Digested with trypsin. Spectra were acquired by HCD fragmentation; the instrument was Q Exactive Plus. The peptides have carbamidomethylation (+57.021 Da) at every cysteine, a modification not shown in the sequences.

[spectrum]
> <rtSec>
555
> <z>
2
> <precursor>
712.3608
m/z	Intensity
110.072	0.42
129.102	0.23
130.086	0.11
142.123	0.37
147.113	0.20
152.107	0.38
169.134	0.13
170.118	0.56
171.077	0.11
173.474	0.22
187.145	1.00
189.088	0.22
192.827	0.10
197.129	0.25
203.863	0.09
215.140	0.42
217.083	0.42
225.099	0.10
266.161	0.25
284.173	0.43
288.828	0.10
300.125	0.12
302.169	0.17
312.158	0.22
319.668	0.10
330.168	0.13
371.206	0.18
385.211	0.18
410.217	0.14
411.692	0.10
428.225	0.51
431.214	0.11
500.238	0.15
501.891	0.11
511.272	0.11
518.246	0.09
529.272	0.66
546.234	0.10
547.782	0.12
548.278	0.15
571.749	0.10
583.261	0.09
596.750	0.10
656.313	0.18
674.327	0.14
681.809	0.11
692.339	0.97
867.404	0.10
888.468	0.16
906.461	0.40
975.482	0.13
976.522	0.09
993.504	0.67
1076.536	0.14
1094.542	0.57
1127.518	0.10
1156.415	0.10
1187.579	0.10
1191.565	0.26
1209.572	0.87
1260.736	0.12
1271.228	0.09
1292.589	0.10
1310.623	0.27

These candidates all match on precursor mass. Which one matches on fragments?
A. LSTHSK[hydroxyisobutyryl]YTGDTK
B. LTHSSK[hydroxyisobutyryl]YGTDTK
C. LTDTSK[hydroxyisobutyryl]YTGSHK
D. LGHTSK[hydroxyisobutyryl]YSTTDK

Option C, LTDTSK[hydroxyisobutyryl]YTGSHK. Matches among the b and y ions: 3 for A, 4 for B, 16 for C and 2 for D.

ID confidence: very likely
Matched peaks:
147.113 y1+
284.173 y2+
371.206 y3+
428.225 y4+
529.272 y5+
692.339 y6+
906.461 y7+
993.504 y8+
1094.542 y9+
547.782 y9++
1209.572 y10+
1310.623 y11+
215.140 b2+
330.168 b3+
431.214 b4+
518.246 b5+
129.102 y1-H2O+
130.086 y1-NH3+
266.161 y2-H2O+
410.217 y4-H2O+
511.272 y5-H2O+
674.327 y6-H2O+
888.468 y7-H2O+
975.482 y8-H2O+
1076.536 y9-H2O+
1191.565 y10-H2O+
1292.589 y11-H2O+
197.129 b2-H2O+
312.158 b3-H2O+
500.238 b5-H2O+
187.145 a2+
302.169 a3+
171.077 internal TS-H2O
189.088 internal TS
217.083 internal TD
225.099 internal SH
110.072 immonium H